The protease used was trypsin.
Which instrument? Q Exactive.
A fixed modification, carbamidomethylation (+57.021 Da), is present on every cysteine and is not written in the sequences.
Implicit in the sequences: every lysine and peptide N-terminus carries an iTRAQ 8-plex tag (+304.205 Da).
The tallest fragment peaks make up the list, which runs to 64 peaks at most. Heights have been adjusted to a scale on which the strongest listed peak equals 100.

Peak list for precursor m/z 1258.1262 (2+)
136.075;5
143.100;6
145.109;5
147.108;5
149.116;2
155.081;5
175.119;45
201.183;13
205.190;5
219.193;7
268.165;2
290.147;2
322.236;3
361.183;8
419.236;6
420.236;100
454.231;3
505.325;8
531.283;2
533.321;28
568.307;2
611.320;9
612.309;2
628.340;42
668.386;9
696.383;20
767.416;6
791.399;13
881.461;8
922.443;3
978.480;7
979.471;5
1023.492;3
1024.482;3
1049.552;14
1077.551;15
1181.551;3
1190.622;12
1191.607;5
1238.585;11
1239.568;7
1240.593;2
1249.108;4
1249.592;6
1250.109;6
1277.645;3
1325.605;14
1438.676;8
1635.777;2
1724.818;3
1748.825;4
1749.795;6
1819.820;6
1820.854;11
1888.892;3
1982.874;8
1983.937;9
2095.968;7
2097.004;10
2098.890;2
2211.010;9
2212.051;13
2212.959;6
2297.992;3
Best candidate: DLYANN(-nh3)VLSGGTTMYPGIADR - favoured, 75%; alternatively something unlisted - outside chance, 25%
Annotated peaks:
136.075;5 (imm(Y))
143.100;6 (?)
145.109;5 (?)
147.108;5 (?)
149.116;2 (?)
155.081;5 (int(PG))
175.119;45 (y1)
201.183;13 (?)
205.190;5 (?)
219.193;7 (?)
268.165;2 (int(PGI))
290.147;2 (y2)
322.236;3 (?)
361.183;8 (y3)
419.236;6 (?)
420.236;100 (b1)
454.231;3 (int(PGIAD))
505.325;8 (a2)
531.283;2 (y5)
533.321;28 (b2)
568.307;2 (?)
611.320;9 (y6-NH3)
612.309;2 (?)
628.340;42 (y6)
668.386;9 (a3)
696.383;20 (b3)
767.416;6 (b4)
791.399;13 (y7)
881.461;8 (b5)
922.443;3 (y8)
978.480;7 (b6)
979.471;5 (?)
1023.492;3 (y9)
1024.482;3 (?)
1049.552;14 (a7)
1077.551;15 (b7)
1181.551;3 (y11)
1190.622;12 (b8)
1191.607;5 (?)
1238.585;11 (y12)
1239.568;7 (?)
1240.593;2 (?)
1249.108;4 (precursor-H2O(2+))
1249.592;6 (precursor-NH3(2+))
1250.109;6 (?)
1277.645;3 (b9)
1325.605;14 (y13)
1438.676;8 (y14)
1635.777;2 (?)
1724.818;3 (b14)
1748.825;4 (y17)
1749.795;6 (?)
1819.820;6 (y18)
1820.854;11 (?)
1888.892;3 (?)
1982.874;8 (?)
1983.937;9 (?)
2095.968;7 (y20)
2097.004;10 (?)
2098.890;2 (?)
2211.010;9 (?)
2212.051;13 (?)
2212.959;6 (?)
2297.992;3 (?)